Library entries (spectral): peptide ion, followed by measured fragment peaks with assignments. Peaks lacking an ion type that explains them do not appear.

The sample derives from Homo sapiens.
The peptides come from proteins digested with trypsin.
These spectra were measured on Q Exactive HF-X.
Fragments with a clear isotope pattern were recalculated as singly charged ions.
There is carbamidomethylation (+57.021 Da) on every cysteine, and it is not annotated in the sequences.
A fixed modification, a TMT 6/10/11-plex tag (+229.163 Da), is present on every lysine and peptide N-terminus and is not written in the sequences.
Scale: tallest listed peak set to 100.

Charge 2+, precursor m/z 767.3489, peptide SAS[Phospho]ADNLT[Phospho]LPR
```
#1 112.087 / 12 imm. R-NH3
#2 158.092 / 10 y1-NH3
#3 175.119 / 52 y1
#4 230.170 / 100 cleaved tag
#5 255.145 / 50 y2-NH3
#6 272.172 / 76 y2
#7 289.207 / 14 a1
#8 317.202 / 39 b1
#9 360.244 / 16 a2
#10 388.240 / 26 b2
#11 457.261 / 38 b3-H3PO4
#12 468.293 / 19 y4-H3PO4
#13 581.377 / 13 y5-H3PO4
#14 643.325 / 61 b5-H3PO4
#15 695.420 / 92 y6-H3PO4
#16 741.302 / 8 b5
#17 757.369 / 18 b6-H3PO4
#18 810.448 / 8 y7-H3PO4
#19 870.453 / 8 b7-H3PO4
#20 881.486 / 21 y8-H3PO4
```
Confidence in the match: secure, 98%